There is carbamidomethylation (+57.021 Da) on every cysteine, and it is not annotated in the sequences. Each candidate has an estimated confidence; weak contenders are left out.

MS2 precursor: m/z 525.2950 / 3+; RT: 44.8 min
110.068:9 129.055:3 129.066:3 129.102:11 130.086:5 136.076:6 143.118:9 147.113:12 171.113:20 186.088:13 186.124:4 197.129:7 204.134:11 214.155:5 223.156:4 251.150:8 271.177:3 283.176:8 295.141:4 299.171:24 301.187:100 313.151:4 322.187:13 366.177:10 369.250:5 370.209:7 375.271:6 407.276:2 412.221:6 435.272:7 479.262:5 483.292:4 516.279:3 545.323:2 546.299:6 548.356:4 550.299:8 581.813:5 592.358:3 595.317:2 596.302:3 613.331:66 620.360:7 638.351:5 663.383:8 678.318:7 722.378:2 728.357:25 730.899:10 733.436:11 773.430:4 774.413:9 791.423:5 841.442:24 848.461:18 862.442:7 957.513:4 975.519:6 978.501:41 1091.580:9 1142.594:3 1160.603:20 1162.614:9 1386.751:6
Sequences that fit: {"LGQIALHIDPSQPGK": "confident, 99%"}
Mods: none
Calculated mass: 1572.8624 Da
Precursor error: +0.5 ppm
Cleavages seen: 13 of 14
Taxon: Sordaria macrospora
Precursor neutral mass: 1572.863 Da
Peak annotations:
ion	m/z
y1-H2O	129.102
y1-NH3	130.086
a2	143.118
y1	147.113
b2	171.113
GQ internal	186.088
y2-H2O	186.124
y2	204.134
LH-CO internal	223.156
LH internal	251.150
a3	271.177
y3-H2O	283.176
PSQ-H2O internal	295.141
b3	299.171
y3	301.187
PSQ internal	313.151
ALH internal	322.187
HID internal	366.177
GQIA internal	370.209
y4-NH3	412.221
IALH internal	435.272
LHID internal	479.262
b5	483.292
y5	516.279
y10++	546.299
y11++	581.813
y6-H2O	595.317
y6-NH3	596.302
y6	613.331
y12++	638.351
y14-NH3++	722.378
y7	728.357
y14++	730.899
b7	733.436
y8	841.442
y9	978.501
y10	1091.580
y11	1162.614
y13-NH3	1386.751

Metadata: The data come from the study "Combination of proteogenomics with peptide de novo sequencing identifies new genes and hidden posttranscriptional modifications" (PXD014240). Species sampled: Sordaria macrospora. The protease here was trypsin.